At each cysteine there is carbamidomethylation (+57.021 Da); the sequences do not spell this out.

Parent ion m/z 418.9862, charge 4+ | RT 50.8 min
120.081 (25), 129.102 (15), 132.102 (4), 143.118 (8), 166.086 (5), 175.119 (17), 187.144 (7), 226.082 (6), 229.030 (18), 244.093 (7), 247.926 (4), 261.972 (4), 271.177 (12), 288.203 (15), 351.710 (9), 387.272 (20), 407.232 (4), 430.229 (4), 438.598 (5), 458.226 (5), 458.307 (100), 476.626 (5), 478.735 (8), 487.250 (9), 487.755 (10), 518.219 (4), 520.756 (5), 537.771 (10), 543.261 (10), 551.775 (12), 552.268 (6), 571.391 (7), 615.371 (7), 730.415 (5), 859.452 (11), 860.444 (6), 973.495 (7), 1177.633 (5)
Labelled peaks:
- 175.119: y1
- 288.203: y2
- 387.272: y3
- 458.307: y4
- 571.391: y5
- 730.415: b7
- 859.452: b8
- 430.229: b8++
- 973.495: b9
- 487.250: b9++
- 551.775: b10++
- 271.177: y2-NH3
- 478.735: b9-NH3++
- 543.261: b10-NH3++
- 226.082: internal EN-H2O
- 244.093: internal EN
- 487.755: b9++ isotope
Best match: KGKESSIENEIAVLR
Confidence: near certain
Formula: C71H125N21O25; Matched intensity: 62%; Protein match: Calcium/calmodulin-dependent protein kinase type 1D (CAMK1D, Q8IU85); Position in protein: 60-74; Residues the ladder does not order: K1-I7

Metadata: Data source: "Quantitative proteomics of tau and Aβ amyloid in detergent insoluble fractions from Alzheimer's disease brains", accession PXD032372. The sample was taken from Homo sapiens. Conditions of this sample: material: frontal cortex; clinical group: Alzheimer's disease. Digestion was done with Lys-N. MS2 spectra: HCD, acquired on Orbitrap Eclipse.